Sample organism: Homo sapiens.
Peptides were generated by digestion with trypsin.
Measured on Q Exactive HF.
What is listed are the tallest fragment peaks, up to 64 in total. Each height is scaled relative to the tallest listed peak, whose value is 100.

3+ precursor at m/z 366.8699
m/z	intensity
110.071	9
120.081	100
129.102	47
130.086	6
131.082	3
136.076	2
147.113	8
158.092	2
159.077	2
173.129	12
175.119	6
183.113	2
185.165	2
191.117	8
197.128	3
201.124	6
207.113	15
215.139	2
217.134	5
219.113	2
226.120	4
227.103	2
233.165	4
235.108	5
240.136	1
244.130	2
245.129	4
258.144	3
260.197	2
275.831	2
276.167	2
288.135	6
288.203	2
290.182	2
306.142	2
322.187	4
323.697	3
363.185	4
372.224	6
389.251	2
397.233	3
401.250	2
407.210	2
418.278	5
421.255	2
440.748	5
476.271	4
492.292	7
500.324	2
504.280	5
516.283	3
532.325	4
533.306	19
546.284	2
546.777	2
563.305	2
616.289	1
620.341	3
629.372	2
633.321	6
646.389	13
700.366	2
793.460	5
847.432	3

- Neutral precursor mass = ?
  With 1.00728 as the proton mass, (m/z − 1.00728) × 3 = 1097.588 Da.

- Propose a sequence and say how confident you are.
  1. AFSFSSALIR (strong, 95%)

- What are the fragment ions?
  m/z 120.081: imm. F
m/z 646.389: y6
m/z 191.117: a2
m/z 288.135: b3-H2O
m/z 175.119: y1
m/z 793.460: y7
m/z 440.748: y8++
m/z 323.697: y6++
m/z 397.233: y7++
m/z 219.113: b2
m/z 306.142: b3
m/z 288.203: y2
m/z 158.092: y1-NH3

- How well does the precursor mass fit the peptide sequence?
  Calculated m/z: 366.8696; error: +0.8 ppm.

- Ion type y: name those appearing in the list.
  y1, y2, y6, y7 and y8.

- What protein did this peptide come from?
  Zinc finger protein 835 (ZNF835, Q9Y2P0), residues 482 to 491.

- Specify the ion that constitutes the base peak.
  Identity of m/z 120.081: imm. F - the immonium ion of phenylalanine.